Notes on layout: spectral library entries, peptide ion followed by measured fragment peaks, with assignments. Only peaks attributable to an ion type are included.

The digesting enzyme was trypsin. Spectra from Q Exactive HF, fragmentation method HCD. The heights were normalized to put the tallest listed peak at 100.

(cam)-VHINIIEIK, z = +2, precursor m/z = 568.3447
110.072 39 imm(H)
129.103 100 a1
130.087 29 y1-NH3
147.114 70 y1
242.189 10 y2-H2O
260.198 54 y2
266.162 14 a2
294.157 31 b2
341.219 11 internal INI
389.241 8 y3
407.239 10 b3
470.259 12 internal NIIE
490.302 24 y8^2
502.319 8 y4
521.279 12 b4
634.373 21 b5
729.452 18 y6
747.448 8 b6
842.541 27 y7
876.496 14 b7
979.582 14 y8
Conf.: 0.85

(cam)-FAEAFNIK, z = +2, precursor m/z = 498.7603
120.081 36 imm(F)
129.103 21 y1-H2O
130.087 11 y1-NH3
147.114 19 y1
177.103 100 a1
248.140 26 a2
260.199 7 y2
272.125 4 internal AEA
276.134 6 b2
333.156 6 internal AFN
374.242 4 y3
405.177 3 b3
462.197 3 internal EAFN
521.305 8 y4
592.347 11 y5
703.383 3 y6-H2O
721.386 22 y6
792.425 16 y7
Conf.: 0.85

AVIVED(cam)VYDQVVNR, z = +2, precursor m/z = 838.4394
136.077 24 imm(Y)
143.119 59 a2
171.113 64 b2
175.119 30 y1
284.197 72 b3
289.164 20 y2
313.188 14 internal VVN
383.267 12 b4
388.230 20 y3
401.167 22 internal VED(cam)
487.298 10 y4
598.329 9 y5-NH3
615.363 40 y5
730.387 36 y6
875.452 41 y7-H2O
893.447 87 y7
992.513 38 y8
1147.550 8 y9-NH3
1164.563 68 y9
1275.598 11 y10-H2O
1276.596 12 y10-NH3
1293.608 100 y10
1392.680 74 y11
1505.773 16 y12
Conf.: 0.90